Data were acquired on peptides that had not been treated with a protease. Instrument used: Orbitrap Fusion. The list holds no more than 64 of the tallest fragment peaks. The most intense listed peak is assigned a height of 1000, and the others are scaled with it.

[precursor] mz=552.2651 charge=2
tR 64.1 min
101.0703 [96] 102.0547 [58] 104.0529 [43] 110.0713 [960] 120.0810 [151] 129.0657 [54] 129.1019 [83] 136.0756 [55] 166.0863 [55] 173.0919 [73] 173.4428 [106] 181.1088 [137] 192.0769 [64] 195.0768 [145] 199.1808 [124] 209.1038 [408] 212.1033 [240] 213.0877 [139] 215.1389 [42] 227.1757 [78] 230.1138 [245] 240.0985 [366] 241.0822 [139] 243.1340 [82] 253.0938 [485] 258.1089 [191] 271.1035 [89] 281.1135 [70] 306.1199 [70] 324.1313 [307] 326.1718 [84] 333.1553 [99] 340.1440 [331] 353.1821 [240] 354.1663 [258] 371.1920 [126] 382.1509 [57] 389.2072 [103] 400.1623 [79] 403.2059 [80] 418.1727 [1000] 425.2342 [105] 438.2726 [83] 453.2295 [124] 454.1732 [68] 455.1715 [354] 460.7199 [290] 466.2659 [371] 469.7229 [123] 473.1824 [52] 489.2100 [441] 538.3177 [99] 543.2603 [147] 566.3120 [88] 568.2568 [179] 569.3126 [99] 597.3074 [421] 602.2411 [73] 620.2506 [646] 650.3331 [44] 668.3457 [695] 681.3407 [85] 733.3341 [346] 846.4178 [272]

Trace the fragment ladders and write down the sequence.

Taking the precursor at m/z 552.2651 with its charge of 2+, we get a neutral mass of 1102.516 Da.

In the y series, reading runs from the C-terminus and begins at water plus a proton (19.018):
y1 166.0863: +147.0685 = F
y2 281.1135: +115.0272 = D
y3 418.1727: +137.0592 = H
y4 489.2100: +71.0373 = A
y5 620.2506: +131.0406 = M
y6 733.3341: +113.0835 = L/I
y7 846.4178: +113.0837 = L/I
What remains between the final y ion and the whole peptide (MH+)? 257.11 = possibly A + W, or E + Q (order not shown)

b series, reading in from the N-terminus, initial value a proton (1.007):
b2 258.1089: +257.1016 = possibly A + W, or E + Q (order not shown)
b3 371.1920: +113.0831 = L/I

That gives [257.1016]LLMAHDF; these steps do not settle the rest. Leu and Ile weigh the same, so both are written L.

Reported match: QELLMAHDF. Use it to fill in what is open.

257.1016: QE, 257.101 by calculation
Total: 1102.512 Da calculated, 1102.516 Da from the precursor.

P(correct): 0.99
Assignments:
  101.0703 a1
  102.0547 imm E
  104.0529 imm M
  110.0713 imm H
  120.0810 imm F
  166.0863 y1
  181.1088 int AH-CO
  199.1808 int LL-CO
  209.1038 int AH
  215.1389 int EL-CO
  227.1757 int LL
  230.1138 a2
  240.0985 b2-H2O
  241.0822 b2-NH3
  243.1340 int EL
  253.0938 int HD
  258.1089 b2
  281.1135 y2
  324.1313 int AHD
  340.1440 int MAH
  353.1821 b3-H2O
  354.1663 b3-NH3
  371.1920 b3
  400.1623 y3-H2O
  403.2059 b7-H2O++
  418.1727 y3
  453.2295 int LMAH
  455.1715 int MAHD
  460.7199 b8-H2O++
  466.2659 b4-H2O
  469.7229 b8++
  489.2100 y4
  543.2603 precursor-H2O++
  597.3074 b5-H2O
  602.2411 y5-H2O
  620.2506 y5
  668.3457 b6-H2O
  733.3341 y6
  846.4178 y7